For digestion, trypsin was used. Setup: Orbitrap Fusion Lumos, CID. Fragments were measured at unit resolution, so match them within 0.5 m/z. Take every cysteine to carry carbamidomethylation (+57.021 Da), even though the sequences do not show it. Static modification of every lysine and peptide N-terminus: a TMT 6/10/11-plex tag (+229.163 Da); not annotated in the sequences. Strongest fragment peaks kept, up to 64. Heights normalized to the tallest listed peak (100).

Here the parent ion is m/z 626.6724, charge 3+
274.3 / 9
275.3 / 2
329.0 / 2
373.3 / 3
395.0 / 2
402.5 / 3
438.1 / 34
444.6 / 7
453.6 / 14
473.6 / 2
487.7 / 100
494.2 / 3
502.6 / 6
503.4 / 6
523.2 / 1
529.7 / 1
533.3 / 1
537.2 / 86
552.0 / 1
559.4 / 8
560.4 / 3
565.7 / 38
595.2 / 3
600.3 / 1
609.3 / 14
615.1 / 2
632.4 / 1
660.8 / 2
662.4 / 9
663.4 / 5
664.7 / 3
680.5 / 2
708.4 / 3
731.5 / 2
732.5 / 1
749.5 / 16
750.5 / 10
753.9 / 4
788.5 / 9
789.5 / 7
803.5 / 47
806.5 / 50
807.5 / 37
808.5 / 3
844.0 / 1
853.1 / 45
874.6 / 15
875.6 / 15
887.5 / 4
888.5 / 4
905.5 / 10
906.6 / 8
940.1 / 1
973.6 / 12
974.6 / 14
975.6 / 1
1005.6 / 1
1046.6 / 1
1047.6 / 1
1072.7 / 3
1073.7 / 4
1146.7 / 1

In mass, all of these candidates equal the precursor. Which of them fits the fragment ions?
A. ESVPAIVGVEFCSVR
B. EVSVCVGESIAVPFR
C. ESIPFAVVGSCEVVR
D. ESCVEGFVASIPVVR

C; ESIPFAVVGSCEVVR.

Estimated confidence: very strong
Assigned peaks: y2 at 274.3 | y3 at 373.3 | y5 at 662.4 | y6 at 749.5 | y7 at 806.5 | y8 at 905.5 | y8^2 at 453.6 | b3 at 559.4 | b5 at 803.5 | b6 at 874.6 | b6^2 at 438.1 | b7 at 973.6 | b7^2 at 487.7 | b8 at 1072.7 | b8^2 at 537.2 | b9^2 at 565.7 | b10^2 at 609.3 | y7-H2O at 788.5 | y8-H2O at 887.5 | y8-NH3 at 888.5 | b3 13C at 560.4 | y5 13C at 663.4 | y6 13C at 750.5